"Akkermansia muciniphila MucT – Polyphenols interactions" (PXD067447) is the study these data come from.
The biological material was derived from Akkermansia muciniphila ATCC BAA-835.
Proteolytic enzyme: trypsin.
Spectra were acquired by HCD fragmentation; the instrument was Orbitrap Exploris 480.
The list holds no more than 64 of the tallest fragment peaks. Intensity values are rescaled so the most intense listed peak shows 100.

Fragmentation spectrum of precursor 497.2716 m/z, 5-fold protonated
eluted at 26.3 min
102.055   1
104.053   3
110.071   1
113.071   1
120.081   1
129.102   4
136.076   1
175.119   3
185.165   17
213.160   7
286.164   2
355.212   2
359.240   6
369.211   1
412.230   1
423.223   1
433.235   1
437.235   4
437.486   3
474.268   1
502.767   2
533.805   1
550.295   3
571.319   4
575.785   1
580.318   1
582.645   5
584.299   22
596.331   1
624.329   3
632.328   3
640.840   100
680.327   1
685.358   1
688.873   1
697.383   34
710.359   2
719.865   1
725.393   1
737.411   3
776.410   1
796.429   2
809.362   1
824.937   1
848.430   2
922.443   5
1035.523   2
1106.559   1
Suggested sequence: MNKLHIPPLDEQAAKAALEHQK
ID confidence: strong
Molecular formula: C109H180N32O32S | Calculated monoisotopic mass: 2481.3162 Da | Precursor error: +2.2 ppm | Intensity explained: 14% | Protein match: Nicotinate-nucleotide--dimethylbenzimidazole phosphoribosyltransferase (cobT, B2UM55) | Species: Akkermansia muciniphila | Neutral mass: 2481.322 Da | Residues whose order the peaks leave open: M1-H5, E11-Q12, A13-K15, A17-E19, H20-K22
Fragment matches: 102.06 E immonium, 104.05 M immonium, 110.07 H immonium, 129.10 y1-H2O, 369.21 b6²⁺, 412.23 y3, 533.81 y10²⁺, 550.30 y15³⁺, 571.32 b10-H2O²⁺, 580.32 b10²⁺, 582.65 y16³⁺, 596.33 a5, 624.33 b5, 719.87 y13²⁺, 725.39 y6, 737.41 b6, 776.41 y14²⁺, 796.43 y7, 824.94 y15²⁺